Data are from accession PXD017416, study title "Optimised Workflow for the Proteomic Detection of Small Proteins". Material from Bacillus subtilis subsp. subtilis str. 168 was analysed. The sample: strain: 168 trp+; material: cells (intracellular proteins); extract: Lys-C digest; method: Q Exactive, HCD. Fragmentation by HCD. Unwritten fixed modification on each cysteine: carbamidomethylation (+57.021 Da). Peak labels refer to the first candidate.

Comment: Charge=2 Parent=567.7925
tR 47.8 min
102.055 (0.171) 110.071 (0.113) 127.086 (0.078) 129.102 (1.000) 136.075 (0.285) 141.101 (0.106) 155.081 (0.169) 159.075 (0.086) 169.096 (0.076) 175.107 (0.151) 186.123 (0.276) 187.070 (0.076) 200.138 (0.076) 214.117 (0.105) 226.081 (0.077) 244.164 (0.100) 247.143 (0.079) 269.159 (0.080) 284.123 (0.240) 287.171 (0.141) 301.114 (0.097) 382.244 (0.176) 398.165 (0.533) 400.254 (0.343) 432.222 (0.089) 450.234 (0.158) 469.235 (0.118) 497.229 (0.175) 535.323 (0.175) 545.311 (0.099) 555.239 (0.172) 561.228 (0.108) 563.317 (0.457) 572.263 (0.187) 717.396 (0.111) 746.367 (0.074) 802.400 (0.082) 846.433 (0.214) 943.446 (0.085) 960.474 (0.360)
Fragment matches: 175.107 y2, 572.263 y6, 159.075 b2, 287.171 b3, 400.254 b4, 563.317 b5, 717.396 b7, 846.433 b8, 960.474 b9, 555.239 y6-NH3, 269.159 b3-H2O, 382.244 b4-H2O, 545.311 b5-H2O, 943.446 b9-NH3, 535.323 a5, 127.086 int. PG-CO, 155.081 int. PG, 186.123 int. NV-CO, 187.070 int. GE, 214.117 int. NV, 284.123 int. PGE, 301.114 int. GEN, 398.165 int. PGEN, 102.055 Imm-E, 136.075 Imm-Y
Call: GTKIYPGENVG
Probability: 0.99
Other candidates: none close
Chemical formula: C50H79N13O17
Theoretical neutral mass: 1133.5717 Da
Error: -1.1 ppm
Protein match: Large ribosomal subunit protein bL27 (rpmA, P05657)
Protein positions: 50-60
Observed mass: 1133.570 Da
Peptide ends: one end was not made by the enzyme
Order not shown by the fragments: G1-T2, P6-G7, V10-G11